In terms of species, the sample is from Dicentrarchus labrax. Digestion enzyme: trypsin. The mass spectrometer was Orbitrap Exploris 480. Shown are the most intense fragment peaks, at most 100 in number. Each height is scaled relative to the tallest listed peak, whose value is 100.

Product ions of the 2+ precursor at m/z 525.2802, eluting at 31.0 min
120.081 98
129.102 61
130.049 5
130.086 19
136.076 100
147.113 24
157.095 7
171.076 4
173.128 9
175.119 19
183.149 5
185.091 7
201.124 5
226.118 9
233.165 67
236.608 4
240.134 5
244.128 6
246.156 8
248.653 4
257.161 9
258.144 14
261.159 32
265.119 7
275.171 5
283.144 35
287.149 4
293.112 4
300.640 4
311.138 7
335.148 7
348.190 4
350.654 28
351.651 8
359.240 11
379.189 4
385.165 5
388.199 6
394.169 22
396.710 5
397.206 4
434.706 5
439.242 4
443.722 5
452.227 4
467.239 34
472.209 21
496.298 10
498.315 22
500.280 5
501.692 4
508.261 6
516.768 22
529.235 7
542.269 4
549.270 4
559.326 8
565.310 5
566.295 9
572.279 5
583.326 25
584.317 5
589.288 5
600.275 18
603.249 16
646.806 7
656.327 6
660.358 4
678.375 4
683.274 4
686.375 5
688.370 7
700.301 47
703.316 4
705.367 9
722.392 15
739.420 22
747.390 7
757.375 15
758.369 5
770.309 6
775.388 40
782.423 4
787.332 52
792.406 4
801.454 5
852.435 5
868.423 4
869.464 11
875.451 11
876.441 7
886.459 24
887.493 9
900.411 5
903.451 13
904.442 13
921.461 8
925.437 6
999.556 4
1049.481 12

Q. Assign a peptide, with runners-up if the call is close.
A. YFRPPNQK
Confidence: probable, 90%

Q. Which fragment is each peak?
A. 147.113 -> y1, 275.171 -> y2, 739.420 -> y6, 311.138 -> b2, 467.239 -> b3, 775.388 -> b6, 388.199 -> b6^2, 903.451 -> b7, 452.227 -> b7^2, 129.102 -> y1-H2O, 130.086 -> y1-NH3, 257.161 -> y2-H2O, 258.144 -> y2-NH3, 566.295 -> y5-NH3, 722.392 -> y6-NH3, 869.464 -> y7-NH3, 757.375 -> b6-H2O, 758.369 -> b6-NH3, 379.189 -> b6-H2O^2, 283.144 -> a2, 439.242 -> a3, 747.390 -> a6, 875.451 -> a7, 516.768 -> p-NH3^2, 120.081 -> F immonium, 136.076 -> Y immonium

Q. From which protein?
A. Alpha-2-macroglobulin (LOC127362918, A0A8P4G962), residues 694 to 701.

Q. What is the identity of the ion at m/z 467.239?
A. m/z 467.239 is b3: the first 3 residues (YFR), charge 1+.

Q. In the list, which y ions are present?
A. y1, y2 and y6.